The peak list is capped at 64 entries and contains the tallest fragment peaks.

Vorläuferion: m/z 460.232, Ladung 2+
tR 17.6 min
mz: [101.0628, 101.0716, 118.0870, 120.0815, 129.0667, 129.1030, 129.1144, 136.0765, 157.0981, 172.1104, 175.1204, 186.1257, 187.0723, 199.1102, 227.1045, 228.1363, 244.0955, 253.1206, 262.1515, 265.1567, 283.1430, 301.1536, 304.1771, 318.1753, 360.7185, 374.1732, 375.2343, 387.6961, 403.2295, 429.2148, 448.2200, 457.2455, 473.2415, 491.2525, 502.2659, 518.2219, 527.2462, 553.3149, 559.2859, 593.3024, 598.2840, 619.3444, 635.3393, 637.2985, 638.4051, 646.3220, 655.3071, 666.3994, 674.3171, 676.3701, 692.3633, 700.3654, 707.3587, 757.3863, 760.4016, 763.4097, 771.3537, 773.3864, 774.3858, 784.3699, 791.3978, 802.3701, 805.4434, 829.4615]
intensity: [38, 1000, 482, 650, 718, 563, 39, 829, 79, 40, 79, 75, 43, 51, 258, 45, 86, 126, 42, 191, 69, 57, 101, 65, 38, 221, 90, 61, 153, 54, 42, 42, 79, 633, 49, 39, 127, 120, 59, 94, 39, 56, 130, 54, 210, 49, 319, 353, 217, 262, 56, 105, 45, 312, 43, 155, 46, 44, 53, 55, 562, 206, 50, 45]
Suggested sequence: GADGKPEFV
Reliability: 0.99
Modifications: none
Cleavages seen: 6 of 8
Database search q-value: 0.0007
From protein: Uncharacterized 2Fe-2 and 4Fe-4S clusters-containing protein, contains DUF4445 domain (SAMN02745219_02136, A0A1M6HWW1)
Residues: 491-499
Observed mass: 918.449 Da
Termini: one end was not made by the enzyme
Order taken from the database: G1-A2, P6-E7
Ion assignments: y1 (118.0870); y2 (265.1567); y4 (491.2525); y5 (619.3444); y6 (676.3701); y7 (791.3978); b2 (129.0667); b3 (244.0955); b5 (429.2148); b7 (655.3071); b8 (802.3701); y4-H2O (473.2415); y7-H2O (773.3864); b7-H2O (637.2985); b8-H2O (784.3699); a2 (101.0716); a8 (774.3858); internal-GK (186.1257); internal-AD (187.0723); internal-PE-CO (199.1102); internal-PE (227.1045); internal-DGK (301.1536); internal-PEF (374.1732); internal-KPEF (502.2659); imm. F (120.0815)

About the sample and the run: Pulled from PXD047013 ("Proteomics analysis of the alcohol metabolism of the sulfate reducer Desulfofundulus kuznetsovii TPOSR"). Sample organism: Desulfofundulus sp. TPOSR. Experimental condition: strain: TPOSR (DSM 110707); genome: GCF_011393055.1; material: cells; treatment: methanol (20 mM) as electron donor; time: mid-exponential phase. Digestion was done with trypsin. The peptide ions were fragmented by HCD; the mass spectrometer was Orbitrap Exploris 480.